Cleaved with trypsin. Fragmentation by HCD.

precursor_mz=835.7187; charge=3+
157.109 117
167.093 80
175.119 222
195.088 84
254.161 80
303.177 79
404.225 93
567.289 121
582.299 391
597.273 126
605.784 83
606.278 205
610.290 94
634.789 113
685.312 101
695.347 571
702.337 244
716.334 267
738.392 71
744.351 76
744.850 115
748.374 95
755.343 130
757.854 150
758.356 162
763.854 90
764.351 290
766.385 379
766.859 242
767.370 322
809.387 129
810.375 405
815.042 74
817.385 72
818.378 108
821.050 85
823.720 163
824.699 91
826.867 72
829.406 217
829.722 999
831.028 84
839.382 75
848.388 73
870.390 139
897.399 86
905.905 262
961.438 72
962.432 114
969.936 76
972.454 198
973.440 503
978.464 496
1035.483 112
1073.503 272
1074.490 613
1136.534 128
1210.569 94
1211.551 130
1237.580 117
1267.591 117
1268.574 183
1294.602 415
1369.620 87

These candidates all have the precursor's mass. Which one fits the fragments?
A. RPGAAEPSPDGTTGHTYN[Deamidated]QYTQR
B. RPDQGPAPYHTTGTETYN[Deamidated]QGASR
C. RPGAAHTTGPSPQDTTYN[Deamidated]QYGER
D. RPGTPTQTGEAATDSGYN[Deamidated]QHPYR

A. The number of matched b and y ions is 30 for A, 3 for B, 2 for C and 5 for D.

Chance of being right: 99%
Labelled peaks: y1-18 (157.109), int GH-28 (167.093), y1 (175.119), int GH (195.088), b2 (254.161), y2 (303.177), y3 (404.225), y4 (567.289), b6 (582.299), y9-18^2+ (597.273), y9^2+ (606.278), b13-18^2+ (610.290), y10^2+ (634.789), y11^2+ (685.312), y5 (695.347), b15^2+ (716.334), a8 (738.392), b8-18 (748.374), y13-18^2+ (755.343), b16-18^2+ (757.854), b16-17^2+ (758.356), y13^2+ (764.351), b8 (766.385), b16^2+ (766.859), y6 (810.375), precursor-18^3+ (829.722), b17-18^2+ (839.382), b17^2+ (848.388), y15^2+ (870.390), b18-17^2+ (897.399), b18^2+ (905.905), b10-17 (961.438), y17^2+ (962.432), b19^2+ (969.936), y7 (973.440), b10 (978.464), b11 (1035.483), y8 (1074.490), b12 (1136.534), y9 (1211.551), b13 (1237.580), y10 (1268.574), b14 (1294.602), y11 (1369.620)